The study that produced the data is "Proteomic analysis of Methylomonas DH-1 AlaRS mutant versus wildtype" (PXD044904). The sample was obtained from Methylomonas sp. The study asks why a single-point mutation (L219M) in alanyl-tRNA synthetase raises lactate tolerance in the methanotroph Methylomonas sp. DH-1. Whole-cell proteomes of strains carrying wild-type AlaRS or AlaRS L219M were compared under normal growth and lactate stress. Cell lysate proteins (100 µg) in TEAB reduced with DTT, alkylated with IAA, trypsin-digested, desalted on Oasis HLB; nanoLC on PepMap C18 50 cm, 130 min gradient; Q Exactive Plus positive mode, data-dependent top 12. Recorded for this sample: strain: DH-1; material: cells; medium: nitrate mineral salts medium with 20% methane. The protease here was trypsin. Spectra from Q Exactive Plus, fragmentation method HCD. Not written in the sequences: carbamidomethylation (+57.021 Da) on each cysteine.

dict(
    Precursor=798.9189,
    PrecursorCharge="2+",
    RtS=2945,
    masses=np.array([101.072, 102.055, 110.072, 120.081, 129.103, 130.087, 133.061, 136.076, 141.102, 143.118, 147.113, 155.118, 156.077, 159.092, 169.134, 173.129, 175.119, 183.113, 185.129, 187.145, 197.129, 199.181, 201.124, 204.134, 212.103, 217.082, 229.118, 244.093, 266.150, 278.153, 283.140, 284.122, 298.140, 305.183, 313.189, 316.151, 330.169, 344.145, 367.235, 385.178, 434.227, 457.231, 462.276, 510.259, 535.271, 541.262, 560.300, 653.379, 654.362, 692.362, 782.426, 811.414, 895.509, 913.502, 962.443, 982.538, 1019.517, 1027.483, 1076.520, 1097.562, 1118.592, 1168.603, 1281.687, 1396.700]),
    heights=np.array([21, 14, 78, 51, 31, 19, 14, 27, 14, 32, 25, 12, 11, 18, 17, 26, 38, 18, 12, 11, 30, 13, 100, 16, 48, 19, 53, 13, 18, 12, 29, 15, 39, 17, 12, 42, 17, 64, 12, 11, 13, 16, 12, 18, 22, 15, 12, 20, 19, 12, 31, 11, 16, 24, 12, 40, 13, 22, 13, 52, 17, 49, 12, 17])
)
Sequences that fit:
  VTDLADSIEFAFIR, 99%
Mods: none
Molecular formula: C73H113N17O23
Calculated mass: 1595.8195 Da
Precursor mass error: +2.3 ppm
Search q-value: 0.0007
Observed mass: 1595.823 Da
Matched peaks: 102.055 (immonium E), 120.081 (immonium F), 173.129 (a2+), 175.119 (y1+), 183.113 (b2-H2O+), 201.124 (b2+), 298.140 (b3-H2O+), 316.151 (b3+), 330.169 (int(TDL)), 653.379 (y5+), 782.426 (y6+), 895.509 (y7+), 982.538 (y8+), 1097.562 (y9+), 1168.603 (y10+), 1281.687 (y11+)